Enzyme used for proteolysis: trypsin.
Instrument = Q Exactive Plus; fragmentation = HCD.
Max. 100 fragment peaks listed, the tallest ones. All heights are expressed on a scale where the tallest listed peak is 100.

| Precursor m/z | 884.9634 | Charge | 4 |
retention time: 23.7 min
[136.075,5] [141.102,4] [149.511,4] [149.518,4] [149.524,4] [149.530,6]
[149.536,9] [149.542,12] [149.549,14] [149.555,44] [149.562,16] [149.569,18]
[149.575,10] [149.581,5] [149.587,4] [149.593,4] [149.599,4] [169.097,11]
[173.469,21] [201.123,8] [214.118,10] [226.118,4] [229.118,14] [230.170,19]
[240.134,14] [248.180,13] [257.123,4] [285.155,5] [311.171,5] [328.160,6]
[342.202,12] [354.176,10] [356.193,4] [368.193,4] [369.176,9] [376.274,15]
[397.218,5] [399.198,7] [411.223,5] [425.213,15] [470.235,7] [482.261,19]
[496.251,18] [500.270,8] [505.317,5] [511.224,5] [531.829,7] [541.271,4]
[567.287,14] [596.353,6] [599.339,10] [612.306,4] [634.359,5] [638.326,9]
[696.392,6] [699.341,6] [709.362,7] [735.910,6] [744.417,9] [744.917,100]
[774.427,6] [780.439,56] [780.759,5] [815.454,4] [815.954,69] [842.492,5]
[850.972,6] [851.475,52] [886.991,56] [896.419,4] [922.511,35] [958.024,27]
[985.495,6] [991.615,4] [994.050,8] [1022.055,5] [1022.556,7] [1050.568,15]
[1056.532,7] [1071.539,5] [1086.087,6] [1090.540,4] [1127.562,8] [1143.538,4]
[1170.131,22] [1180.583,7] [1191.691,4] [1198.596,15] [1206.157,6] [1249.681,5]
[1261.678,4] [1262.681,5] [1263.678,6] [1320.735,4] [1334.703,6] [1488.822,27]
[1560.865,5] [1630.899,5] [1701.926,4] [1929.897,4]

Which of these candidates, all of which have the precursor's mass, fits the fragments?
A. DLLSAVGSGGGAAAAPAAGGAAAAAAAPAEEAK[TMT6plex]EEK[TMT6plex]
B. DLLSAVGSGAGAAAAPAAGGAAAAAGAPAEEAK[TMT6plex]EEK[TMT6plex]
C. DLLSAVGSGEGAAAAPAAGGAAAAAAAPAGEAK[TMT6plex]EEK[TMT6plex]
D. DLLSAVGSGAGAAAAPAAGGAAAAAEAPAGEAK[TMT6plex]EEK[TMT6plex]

A fits best.

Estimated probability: 0.99
Assignments:
141.102: int AP-CO
169.097: int AP
201.123: a2
214.118: int AAA
229.118: b2
230.170: intact tag
240.134: int AAP
257.123: int GGAA
285.155: int AAAA
311.171: int AAAP
342.202: b3
354.176: int PAAGG
369.176: int APAE
376.274: y1
411.223: b4-H2O
425.213: int PAAGGA
482.261: b5-H2O
500.270: b5
505.317: y2
531.829: y5^2
596.353: y6^2
599.339: b6
634.359: y3
696.392: y8^2
735.910: y9-H2O^2
744.917: y9^2
780.439: y10^2
815.954: y11^2
851.475: y12^2
886.991: y13^2
922.511: y14^2
958.024: y15^2
985.495: b12
991.615: y4
1022.055: y17^2
1022.556: y17^2 13C
1050.568: y18^2
1056.532: b13
1086.087: y19^2
1127.562: b14
1170.131: y21^2
1180.583: b15-H2O
1191.691: y6
1198.596: b15
1320.735: y7
1488.822: y9
1630.899: y11
1701.926: y12